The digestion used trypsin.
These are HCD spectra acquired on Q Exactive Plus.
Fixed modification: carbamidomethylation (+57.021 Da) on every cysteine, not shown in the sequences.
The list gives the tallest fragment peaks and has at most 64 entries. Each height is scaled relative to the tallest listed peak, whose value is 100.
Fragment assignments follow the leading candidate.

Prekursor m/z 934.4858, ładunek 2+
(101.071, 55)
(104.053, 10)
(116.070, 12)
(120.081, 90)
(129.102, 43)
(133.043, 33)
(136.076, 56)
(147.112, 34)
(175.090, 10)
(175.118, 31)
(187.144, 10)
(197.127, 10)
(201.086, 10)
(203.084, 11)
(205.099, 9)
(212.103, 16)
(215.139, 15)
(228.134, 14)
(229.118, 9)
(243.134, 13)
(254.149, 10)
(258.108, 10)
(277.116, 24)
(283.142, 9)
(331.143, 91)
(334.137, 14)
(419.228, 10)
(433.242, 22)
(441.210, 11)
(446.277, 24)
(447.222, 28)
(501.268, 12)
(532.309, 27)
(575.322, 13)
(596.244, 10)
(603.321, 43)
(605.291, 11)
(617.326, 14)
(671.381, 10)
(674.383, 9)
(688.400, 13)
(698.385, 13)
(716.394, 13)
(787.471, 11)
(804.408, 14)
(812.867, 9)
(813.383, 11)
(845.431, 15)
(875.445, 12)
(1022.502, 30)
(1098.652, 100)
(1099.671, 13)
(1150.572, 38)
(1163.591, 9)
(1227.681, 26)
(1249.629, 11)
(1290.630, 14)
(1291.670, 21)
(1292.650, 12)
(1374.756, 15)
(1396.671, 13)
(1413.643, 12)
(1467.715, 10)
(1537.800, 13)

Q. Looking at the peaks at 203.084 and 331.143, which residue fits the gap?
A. gap=128.059; residue=glutamine (Q); residue mass=128.059

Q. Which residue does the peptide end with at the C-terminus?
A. Residue: lysine (K).

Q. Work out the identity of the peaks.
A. 1098.652 y12, 331.143 b3, 120.081 imm F, 136.076 imm Y, 101.071 imm Q, 129.102 y1-H2O, 147.112 y1, 532.309 y6, 1227.681 y13, 433.242 y5, 1374.756 y14, 228.134 internal-AVG, 787.471 y9, 203.084 b2, 104.053 imm M, 175.090 a2, 674.383 y8

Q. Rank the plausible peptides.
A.
1. MAQYFEPLTLAAVGAASK [99%]

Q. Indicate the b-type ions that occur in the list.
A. b2 and b3.